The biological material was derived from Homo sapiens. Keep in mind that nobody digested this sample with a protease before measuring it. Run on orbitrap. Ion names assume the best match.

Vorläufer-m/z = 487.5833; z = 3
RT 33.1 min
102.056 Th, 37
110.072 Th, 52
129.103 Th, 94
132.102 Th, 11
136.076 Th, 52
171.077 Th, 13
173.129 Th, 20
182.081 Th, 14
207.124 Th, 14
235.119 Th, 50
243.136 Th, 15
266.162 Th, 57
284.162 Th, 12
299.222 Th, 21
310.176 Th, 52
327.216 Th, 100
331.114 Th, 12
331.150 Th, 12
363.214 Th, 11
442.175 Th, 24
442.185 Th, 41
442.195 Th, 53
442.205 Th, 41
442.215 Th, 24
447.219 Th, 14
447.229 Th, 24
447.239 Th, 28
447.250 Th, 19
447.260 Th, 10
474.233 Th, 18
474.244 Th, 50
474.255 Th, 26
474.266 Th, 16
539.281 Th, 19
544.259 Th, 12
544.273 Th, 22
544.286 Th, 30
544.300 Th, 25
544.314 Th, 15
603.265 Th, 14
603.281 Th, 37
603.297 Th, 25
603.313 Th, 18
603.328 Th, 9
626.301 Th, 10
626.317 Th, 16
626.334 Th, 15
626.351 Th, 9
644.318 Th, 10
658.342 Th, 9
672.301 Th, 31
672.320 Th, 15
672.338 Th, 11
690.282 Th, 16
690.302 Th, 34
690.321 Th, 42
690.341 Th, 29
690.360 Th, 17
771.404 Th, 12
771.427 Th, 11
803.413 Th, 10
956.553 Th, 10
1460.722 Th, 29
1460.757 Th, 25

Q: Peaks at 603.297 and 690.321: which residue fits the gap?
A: Gap: 87.024 | Match: serine (S) | Residue mass: 87.032

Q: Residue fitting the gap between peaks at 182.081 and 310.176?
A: A gap of 128.095 fits lysine (K), residue mass 128.095.

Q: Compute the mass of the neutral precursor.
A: That works out to 1459.728 Da: (m/z − 1.00728) × 3.

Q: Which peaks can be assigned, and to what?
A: 327.216 b3, 310.176 y2, 110.072 imm H, 136.076 imm Y, 474.244 b4, 690.321 b6, 102.056 imm E, 544.286 y4, 447.239 y3, 603.297 b5, 299.222 a3, 672.320 b6-H2O, 182.081 y1, 771.404 y6, 363.214 PHK internal, 644.318 y11-NH3++, 803.413 b7, 658.342 y5

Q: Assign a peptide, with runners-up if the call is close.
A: RAVM[Oxidation]ESINPHKY (almost certain)